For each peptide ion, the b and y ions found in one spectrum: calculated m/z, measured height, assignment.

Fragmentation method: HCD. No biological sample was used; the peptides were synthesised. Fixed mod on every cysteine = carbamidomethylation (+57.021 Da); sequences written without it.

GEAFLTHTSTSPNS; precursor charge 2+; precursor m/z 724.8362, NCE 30
106.050/2 <y1+>|187.071/23 <b2+>|220.093/11 <y2+>|258.108/26 <b3+>|317.146/100 <y3+>|404.178/14 <y4+>|405.177/7 <b4+>|505.225/3 <y5+>|
518.261/2 <b5+>|619.309/18 <b6+>|696.326/2 <y13++>|756.367/8 <b7+>|830.364/4 <y8+>|857.415/13 <b8+>|931.412/8 <y9+>|944.447/7 <b9+>|
1044.496/8 <y10+>|1045.495/11 <b10+>|1132.527/28 <b11+>|1191.564/5 <y11+>|1262.601/3 <y12+>

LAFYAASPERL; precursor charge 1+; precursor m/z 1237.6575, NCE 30
288.203/21 <y2+>|332.197/8 <b3+>|495.260/4 <b4+>|514.298/7 <y4+>|566.297/7 <b5+>|637.334/5 <b6+>|672.367/5 <y6+>|724.366/5 <b7+>|
1106.563/12 <b10+>|1124.573/100 <y10+>

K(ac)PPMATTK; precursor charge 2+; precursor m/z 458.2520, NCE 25
147.113/17 <y1+>|248.160/3 <y2+>|268.166/23 <b2+>|324.673/9 <y6++>|349.208/2 <y3+>|365.218/1 <b3+>|373.199/41 <y7++>|420.245/4 <y4+>|
496.259/2 <b4+>|551.286/4 <y5+>|567.296/3 <b5+>|648.339/100 <y6+>|668.344/1 <b6+>|745.391/55 <y7+>

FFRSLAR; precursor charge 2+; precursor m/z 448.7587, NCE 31
175.119/100 <y1+>|246.156/10 <y2+>|295.144/13 <b2+>|301.690/14 <y5++>|359.240/9 <y3+>|375.224/15 <y6++>|446.272/67 <y4+>|451.245/16 <b3+>|
538.277/7 <b4+>|602.373/2 <y5+>|651.361/25 <b5+>|722.398/58 <b6+>|749.442/2 <y6+>

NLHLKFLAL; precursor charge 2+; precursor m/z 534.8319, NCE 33
132.102/78 <y1+>|203.139/93 <y2+>|228.134/18 <b2+>|365.193/95 <b3+>|377.224/10 <b6++>|421.268/100 <y7++>|433.766/17 <b7++>|463.292/6 <y4+>|
469.285/15 <b8++>|477.810/10 <y8++>|478.277/54 <b4+>|591.386/38 <y5+>|606.372/23 <b5+>|704.471/37 <y6+>|753.441/43 <b6+>|841.529/44 <y7+>|
866.525/46 <b7+>|937.562/20 <b8+>

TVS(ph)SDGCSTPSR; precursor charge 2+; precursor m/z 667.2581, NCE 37
175.119/15 <y1+>|201.123/26 <b2+>|262.151/5 <y2+>|354.161/2 <y6++>|359.204/72 <y3+>|368.122/5 <b3+>|460.251/21 <y4+>|547.283/48 <y5+>|
707.314/26 <y6+>|764.336/100 <y7+>|879.362/50 <y8+>|966.395/43 <y9+>|1133.393/15 <y10+>

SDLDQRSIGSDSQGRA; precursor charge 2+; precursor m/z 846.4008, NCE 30
518.268/31 <y5+>|631.316/100 <y12++>|745.371/62 <y14++>|977.465/6 <y10+>|1174.533/19 <b11+>

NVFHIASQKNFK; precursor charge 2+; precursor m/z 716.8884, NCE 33
147.113/26 <y1+>|214.119/55 <b2+>|294.181/27 <y2+>|361.187/26 <b3+>|408.224/32 <y3+>|498.246/74 <b4+>|536.319/14 <y4+>|536.799/56 <y9++>|
570.301/12 <b10++>|610.333/80 <y10++>|611.330/37 <b5+>|643.836/12 <b11++>|659.867/5 <y11++>|664.378/5 <y5+>|682.367/18 <b6+>|751.410/35 <y6+>|
769.399/5 <b7+>|822.447/100 <y7+>|897.458/7 <b8+>|935.531/83 <y8+>|1025.553/10 <b9+>|1072.590/56 <y9+>|1139.596/3 <b10+>|1219.658/31 <y10+>

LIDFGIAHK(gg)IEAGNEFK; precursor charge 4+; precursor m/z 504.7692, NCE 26
147.113/3 <y1+>|227.175/20 <b2+>|294.181/10 <y2+>|333.166/2 <y6++>|342.202/5 <b3+>|423.224/1 <y3+>|451.250/1 <b11+++>|509.935/5 <y13+++>|
537.267/3 <y4+>|546.292/4 <b5+>|555.309/2 <b9++>|558.958/15 <y14+++>|575.299/3 <y9++>|594.288/15 <y5+>|597.300/51 <y15+++>|634.995/18 <y16+++>|
643.828/10 <y10++>|665.325/23 <y6+>|679.347/35 <y11++>|735.889/15 <y12++>|764.399/100 <y13++>|794.368/22 <y7+>|837.934/19 <y14++>|895.447/14 <y15++>|
907.452/4 <y8+>|1149.590/1 <y9+>

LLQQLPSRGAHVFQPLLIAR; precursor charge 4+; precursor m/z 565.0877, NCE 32
175.119/8 <y1+>|227.175/22 <b2+>|246.156/6 <y2+>|341.734/15 <y6++>|355.234/3 <b3+>|359.240/14 <y3+>|472.324/34 <y4+>|483.293/4 <b4+>|
525.963/2 <b14+++>|554.658/1 <y15+++>|585.408/12 <y5+>|592.353/3 <y16+++>|596.377/1 <b5+>|601.344/13 <b11++>|635.039/5 <y17+++>|650.878/6 <b12++>|
677.725/10 <y18+++>|682.461/100 <y6+>|715.420/8 <y19+++>|724.412/10 <b13++>|788.441/14 <b14++>|810.520/20 <y7+>|831.484/35 <y15++>|888.026/15 <y16++>|
952.055/10 <y17++>|957.588/26 <y8+>|1056.656/4 <y9+>|1064.621/3 <b10+>

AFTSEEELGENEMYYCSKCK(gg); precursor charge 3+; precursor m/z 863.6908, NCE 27
219.113/65 <b2+>|261.156/22 <y1+>|320.160/30 <b3+>|421.186/44 <y2+>|480.207/12 <y6++>|549.281/19 <y3+>|561.739/10 <y7++>|627.259/12 <y8++>|
636.313/46 <y4+>|665.278/8 <b6+>|748.802/9 <y10++>|794.320/14 <b7+>|796.344/88 <y5+>|813.323/11 <y11++>|841.834/56 <y12++>|898.376/38 <y13++>|
907.404/8 <b8+>|959.407/100 <y6+>|962.897/23 <y14++>|1027.419/43 <y15++>|1091.940/26 <y16++>|1122.471/81 <y7+>|1135.456/52 <y17++>|1185.980/77 <y18++>|
1253.511/29 <y8+>|1336.554/17 <b12+>|1382.554/13 <y9+>|1496.597/12 <y10+>|1682.661/17 <y12+>